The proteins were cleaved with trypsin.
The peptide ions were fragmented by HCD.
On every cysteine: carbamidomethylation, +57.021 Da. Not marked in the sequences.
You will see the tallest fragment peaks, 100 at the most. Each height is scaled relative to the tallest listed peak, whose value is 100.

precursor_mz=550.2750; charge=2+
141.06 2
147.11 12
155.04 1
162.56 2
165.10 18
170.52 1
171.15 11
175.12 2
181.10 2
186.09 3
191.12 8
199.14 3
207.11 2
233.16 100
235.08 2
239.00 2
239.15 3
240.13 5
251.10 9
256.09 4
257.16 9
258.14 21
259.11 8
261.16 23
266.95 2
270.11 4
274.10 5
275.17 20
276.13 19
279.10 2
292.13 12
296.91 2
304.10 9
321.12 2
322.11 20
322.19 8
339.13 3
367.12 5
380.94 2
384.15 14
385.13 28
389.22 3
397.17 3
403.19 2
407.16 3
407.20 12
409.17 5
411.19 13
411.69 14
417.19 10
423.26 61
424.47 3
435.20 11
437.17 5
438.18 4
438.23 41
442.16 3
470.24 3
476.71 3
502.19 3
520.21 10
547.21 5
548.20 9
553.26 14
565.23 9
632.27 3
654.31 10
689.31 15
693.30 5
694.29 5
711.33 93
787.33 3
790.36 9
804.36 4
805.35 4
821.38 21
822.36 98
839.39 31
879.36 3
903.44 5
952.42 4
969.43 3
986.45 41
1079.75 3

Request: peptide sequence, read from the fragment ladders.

The precursor, m/z 550.2750 with charge state 2+, has neutral mass 1098.535 Da.

We read the y series from the C-terminus, starting from water plus a proton (19.018):
y1 147.11: +128.09 = K
y2 275.17: +128.06 = Q
y3 438.23: +163.06 = Y
y4 553.26: +115.03 = D
y5 654.31: +101.05 = T
y6 711.33: +57.02 = G
y7 839.39: +128.06 = Q
y8 986.45: +147.06 = F
Gap from the last y ion to MH+: 113.09 = L/I

This spectrum was matched to IFQGTDYQK, which has a computed mass of 1098.535 Da. The mass differences alone cannot distinguish L from I.

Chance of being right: 99%
Interpreted peaks: 147.11 y1 | 275.17 y2 | 438.23 y3 | 553.26 y4 | 654.31 y5 | 711.33 y6 | 839.39 y7 | 986.45 y8 | 261.16 b2 | 257.16 y2-H2O | 258.14 y2-NH3 | 694.29 y6-NH3 | 821.38 y7-H2O | 822.36 y7-NH3 | 411.19 y7-H2O 2+ | 969.43 y8-NH3 | 233.16 a2 | 186.09 internal QG | 251.10 internal DY-CO | 256.09 internal GTD-H2O | 274.10 internal GTD | 276.13 internal FQ | 279.10 internal DY | 292.13 internal YQ | 407.16 internal DYQ | 437.17 internal GTDY | 411.69 y7-H2O 2+ 13C